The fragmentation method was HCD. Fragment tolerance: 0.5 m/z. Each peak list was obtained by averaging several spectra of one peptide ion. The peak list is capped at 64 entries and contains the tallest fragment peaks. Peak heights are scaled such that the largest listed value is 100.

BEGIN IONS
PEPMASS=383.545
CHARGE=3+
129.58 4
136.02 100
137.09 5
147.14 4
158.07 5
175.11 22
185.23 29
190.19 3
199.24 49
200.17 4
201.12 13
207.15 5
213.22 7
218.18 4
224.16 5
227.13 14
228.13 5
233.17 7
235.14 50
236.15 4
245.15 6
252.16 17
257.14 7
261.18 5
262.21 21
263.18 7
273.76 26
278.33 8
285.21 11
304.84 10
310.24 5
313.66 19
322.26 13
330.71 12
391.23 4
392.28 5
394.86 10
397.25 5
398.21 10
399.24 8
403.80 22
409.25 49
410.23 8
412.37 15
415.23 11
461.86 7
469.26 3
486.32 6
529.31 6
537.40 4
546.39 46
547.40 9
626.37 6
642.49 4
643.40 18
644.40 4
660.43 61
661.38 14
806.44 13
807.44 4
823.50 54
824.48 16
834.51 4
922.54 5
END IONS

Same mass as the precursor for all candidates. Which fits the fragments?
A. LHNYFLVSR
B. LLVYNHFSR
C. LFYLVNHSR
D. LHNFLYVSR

Answer: B
How many b and y ions match? 4 for A, 12 for B, 7 for C and 5 for D.

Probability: 0.99
Annotated peaks: 136.02 Imm-Y, 660.43 y5, 823.50 y6, 409.25 y3, 199.24 a2, 546.39 y4, 273.76 y4++, 175.11 y1, 262.21 y2, 824.48 y6 isotope, 412.37 y6++, 227.13 b2, 661.38 y5 isotope, 806.44 y6-NH3, 330.71 y5++, 547.40 y4 isotope, 410.23 y3 isotope, 461.86 y7++, 392.28 y3-NH3, 922.54 y7, 391.23 y3-H2O, 807.44 y6-NH3 isotope